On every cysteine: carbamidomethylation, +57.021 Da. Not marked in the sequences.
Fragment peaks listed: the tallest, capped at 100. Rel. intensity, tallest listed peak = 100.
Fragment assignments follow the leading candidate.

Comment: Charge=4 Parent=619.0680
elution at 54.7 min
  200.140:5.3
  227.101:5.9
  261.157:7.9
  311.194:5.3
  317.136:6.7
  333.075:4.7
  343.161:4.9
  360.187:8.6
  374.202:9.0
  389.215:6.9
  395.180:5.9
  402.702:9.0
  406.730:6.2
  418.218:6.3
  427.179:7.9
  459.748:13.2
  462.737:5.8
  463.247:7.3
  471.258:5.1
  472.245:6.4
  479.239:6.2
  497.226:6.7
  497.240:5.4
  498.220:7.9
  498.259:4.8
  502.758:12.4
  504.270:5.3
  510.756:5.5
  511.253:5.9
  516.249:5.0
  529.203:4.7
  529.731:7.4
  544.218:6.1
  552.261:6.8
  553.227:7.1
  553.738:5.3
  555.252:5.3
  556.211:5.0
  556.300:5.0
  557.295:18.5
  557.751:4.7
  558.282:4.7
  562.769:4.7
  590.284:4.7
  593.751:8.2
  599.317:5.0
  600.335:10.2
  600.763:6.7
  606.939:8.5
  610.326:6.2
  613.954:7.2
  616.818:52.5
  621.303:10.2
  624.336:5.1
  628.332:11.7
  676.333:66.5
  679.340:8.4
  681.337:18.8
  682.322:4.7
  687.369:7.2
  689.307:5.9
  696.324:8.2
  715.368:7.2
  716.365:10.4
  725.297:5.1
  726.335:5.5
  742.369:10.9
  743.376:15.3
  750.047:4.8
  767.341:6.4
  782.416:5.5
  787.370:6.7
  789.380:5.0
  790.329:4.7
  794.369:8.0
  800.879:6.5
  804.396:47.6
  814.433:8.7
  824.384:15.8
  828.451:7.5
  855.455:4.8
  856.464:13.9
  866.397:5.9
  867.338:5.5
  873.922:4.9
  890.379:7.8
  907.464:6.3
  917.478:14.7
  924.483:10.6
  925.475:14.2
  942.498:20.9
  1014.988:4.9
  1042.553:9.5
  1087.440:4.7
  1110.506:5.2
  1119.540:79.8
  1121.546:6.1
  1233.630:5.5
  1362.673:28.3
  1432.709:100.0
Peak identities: y14 (1432.709), y11 (1119.540), y7 (676.333), y12(2+) (616.818), y8 (804.396), b9 (942.498), y13(2+) (681.337), y9 (917.478), b9-NH3 (925.475), y10(2+) (502.758), b7 (742.369), b9-H2O (924.483), y8(2+) (402.702), y8-NH3 (787.370), b22(2+) (1121.546), y15(3+) (511.253), b9-H2O(2+) (462.737), a2 (200.140), b5 (556.300), y20-H2O(2+) (1014.988), b8 (855.455)
Top hit: NIAKEEGISVAELDSIQGSGKDGR
Confidence in the match: secure, 99%
Modified residues: none
Monoisotopic mass: 2472.2456 Da
Mass error: -1.1 ppm
Taxon: Flavobacterium johnsoniae
Neutral mass: 2472.243 Da
Residues the ladder does not order: N1-E5, E6-G7, G18-D22, G23-R24

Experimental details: Sample from Flavobacterium johnsoniae. Sample details: medium: CYE medium. The proteins were cleaved with trypsin. Instrument used: timsTOF Pro.